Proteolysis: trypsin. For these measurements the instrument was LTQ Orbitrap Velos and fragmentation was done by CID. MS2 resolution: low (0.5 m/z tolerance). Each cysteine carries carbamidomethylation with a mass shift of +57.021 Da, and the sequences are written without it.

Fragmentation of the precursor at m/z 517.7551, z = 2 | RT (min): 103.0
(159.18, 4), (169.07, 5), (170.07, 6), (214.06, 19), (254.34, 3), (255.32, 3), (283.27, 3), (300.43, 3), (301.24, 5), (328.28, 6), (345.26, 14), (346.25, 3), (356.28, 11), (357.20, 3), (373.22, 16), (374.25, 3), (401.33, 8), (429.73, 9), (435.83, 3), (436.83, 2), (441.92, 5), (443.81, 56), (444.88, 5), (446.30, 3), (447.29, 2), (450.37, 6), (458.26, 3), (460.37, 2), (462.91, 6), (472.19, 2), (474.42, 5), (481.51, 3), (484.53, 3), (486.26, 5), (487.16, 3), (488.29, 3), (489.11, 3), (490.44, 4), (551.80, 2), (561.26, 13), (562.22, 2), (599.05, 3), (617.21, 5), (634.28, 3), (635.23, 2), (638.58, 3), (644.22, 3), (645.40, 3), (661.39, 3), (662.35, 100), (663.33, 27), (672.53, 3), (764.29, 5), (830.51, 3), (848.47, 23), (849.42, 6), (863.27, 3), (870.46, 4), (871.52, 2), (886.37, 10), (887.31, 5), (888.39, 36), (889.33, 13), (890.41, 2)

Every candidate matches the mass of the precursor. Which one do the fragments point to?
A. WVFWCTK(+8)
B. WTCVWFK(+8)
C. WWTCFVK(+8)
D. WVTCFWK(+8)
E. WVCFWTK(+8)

C

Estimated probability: 99%
Annotation:
- 662.35: y5
- 663.33: y5+i
- 848.47: y6
- 373.22: b2
- 345.26: a2
- 561.26: y4
- 401.33: y3
- 849.42: y6+i
- 645.40: y5-17
- 634.28: b4
- 254.34: y2
- 830.51: y6-18
- 374.25: b2+i
- 446.30: a3
- 562.22: y4+i